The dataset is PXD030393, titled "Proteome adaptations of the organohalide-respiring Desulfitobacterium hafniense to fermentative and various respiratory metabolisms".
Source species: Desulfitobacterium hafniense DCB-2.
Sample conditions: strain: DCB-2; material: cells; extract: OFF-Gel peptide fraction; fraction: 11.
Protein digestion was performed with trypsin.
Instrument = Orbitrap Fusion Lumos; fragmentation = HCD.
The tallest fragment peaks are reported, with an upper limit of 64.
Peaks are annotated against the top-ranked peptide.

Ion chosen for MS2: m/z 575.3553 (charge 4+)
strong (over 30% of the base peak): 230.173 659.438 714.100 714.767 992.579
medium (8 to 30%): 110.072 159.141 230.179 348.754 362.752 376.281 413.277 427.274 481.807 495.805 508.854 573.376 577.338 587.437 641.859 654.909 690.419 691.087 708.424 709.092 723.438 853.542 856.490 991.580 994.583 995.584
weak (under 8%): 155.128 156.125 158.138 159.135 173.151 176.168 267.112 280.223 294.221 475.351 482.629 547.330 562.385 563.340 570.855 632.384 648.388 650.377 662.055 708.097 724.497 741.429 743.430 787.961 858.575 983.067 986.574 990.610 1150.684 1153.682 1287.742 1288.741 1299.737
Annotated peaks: 110.072 immonium H, 230.173 whole tag, 294.221 b1++, 362.752 b2++, 376.281 y1, 427.274 b3++, 475.351 y2, 482.629 y8+++, 495.805 b4++, 508.854 y5++, 547.330 b7+++, 562.385 y3, 570.855 prec-H2O++++, 573.376 y6++, 577.338 b5++, 587.437 b1, 641.859 b6++, 650.377 int. YEK[+229.1629], 654.909 y7++, 659.438 y4, 723.438 y8++, 724.497 b2, 787.961 y9++, 853.542 b3, 856.490 y10++, 990.610 b4
Peptide matches:
#1 [+229.1629]-K[+229.1629]HEHYEK[+229.1629]PSVK[+229.1629] - very high
Share of listed intensity explained: 41%
Bond coverage: 10 of 10
Protein's organism: Desulfitobacterium hafniense
Residues the ladder does not order: none